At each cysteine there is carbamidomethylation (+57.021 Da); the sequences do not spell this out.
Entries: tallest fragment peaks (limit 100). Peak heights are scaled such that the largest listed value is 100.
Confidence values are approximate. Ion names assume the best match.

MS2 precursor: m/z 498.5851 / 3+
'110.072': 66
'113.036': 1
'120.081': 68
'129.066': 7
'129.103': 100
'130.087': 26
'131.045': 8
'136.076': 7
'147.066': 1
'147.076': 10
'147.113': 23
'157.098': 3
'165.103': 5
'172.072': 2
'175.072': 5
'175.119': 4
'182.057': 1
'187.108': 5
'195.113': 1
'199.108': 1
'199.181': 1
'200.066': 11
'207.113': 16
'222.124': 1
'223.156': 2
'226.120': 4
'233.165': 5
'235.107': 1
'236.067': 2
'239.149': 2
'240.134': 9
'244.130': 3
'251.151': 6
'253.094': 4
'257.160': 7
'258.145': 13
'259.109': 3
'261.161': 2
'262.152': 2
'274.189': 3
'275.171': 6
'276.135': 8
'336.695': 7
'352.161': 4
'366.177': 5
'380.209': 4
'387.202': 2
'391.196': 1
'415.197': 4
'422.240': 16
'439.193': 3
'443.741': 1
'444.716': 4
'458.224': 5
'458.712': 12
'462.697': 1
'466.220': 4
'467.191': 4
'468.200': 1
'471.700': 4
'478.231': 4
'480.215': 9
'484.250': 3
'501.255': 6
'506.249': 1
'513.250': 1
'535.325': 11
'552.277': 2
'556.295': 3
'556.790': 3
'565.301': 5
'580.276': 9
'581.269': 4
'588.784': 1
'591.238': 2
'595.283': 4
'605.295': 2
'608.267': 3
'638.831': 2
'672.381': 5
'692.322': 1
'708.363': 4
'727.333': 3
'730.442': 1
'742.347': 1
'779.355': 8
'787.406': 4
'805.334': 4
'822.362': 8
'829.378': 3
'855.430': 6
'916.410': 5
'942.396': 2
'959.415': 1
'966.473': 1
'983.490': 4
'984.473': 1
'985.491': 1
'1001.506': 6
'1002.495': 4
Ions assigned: {"y1": 147.113, "y2": 275.171, "y3": 422.240, "y4": 535.325, "y5": 672.381, "y5^2+": 336.695, "y6": 787.406, "y7^2+": 443.741, "y8": 1001.506, "y8^2+": 501.255, "y9^2+": 565.301, "y10^2+": 638.831, "b1": 131.045, "b5": 608.267, "b7": 822.362, "b8": 959.415, "b8^2+": 480.215, "y1-H2O": 129.103, "y1-NH3": 130.087, "y2-H2O": 257.160, "y2-NH3": 258.145, "y8-H2O": 983.490, "y8-NH3": 984.473, "y9-H2O^2+": 556.295, "y9-NH3^2+": 556.790, "b2-H2O": 200.066, "b5-NH3": 591.238, "b7-NH3": 805.334, "b8-NH3": 942.396, "b8-NH3^2+": 471.700, "a5": 580.276, "SF-CO internal": 207.113, "HL-CO internal": 223.156, "LF-CO internal": 233.165, "SF internal": 235.107, "KD internal": 244.130, "HL internal": 251.151, "DH internal": 253.094, "LF internal": 261.161, "FQ internal": 276.135, "VDH internal": 352.161, "DHL internal": 366.177, "FKD internal": 391.196, "KDVD internal": 458.224, "DVDH internal": 467.191, "SFKD internal": 478.231, "H immonium": 110.072, "F immonium": 120.081}
Candidates:
1. (+43.01)-SSFKDVDHLFQK | confident, 99%
Modified residues: carbamylation on the N-terminus
Formula: C67H100N18O21
Monoisotopic mass: 1492.7310 Da
Error: +1.6 ppm
Bonds covered: 11 of 11
Protein's organism: Homo sapiens
Measured neutral mass: 1492.733 Da

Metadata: Source organism: Homo sapiens. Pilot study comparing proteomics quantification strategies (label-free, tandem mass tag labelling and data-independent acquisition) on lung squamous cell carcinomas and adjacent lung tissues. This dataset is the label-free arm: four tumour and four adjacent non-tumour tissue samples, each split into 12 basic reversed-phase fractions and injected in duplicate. Recorded for this sample: material: lung tissue; clinical group: adjacent non-tumor lung; method: label-free LC-MS/MS, Q Exactive, basic reversed-phase fractionation; fraction: bRPLC fraction 08. Digestion of the proteins employed trypsin. Fragment ions were generated by HCD.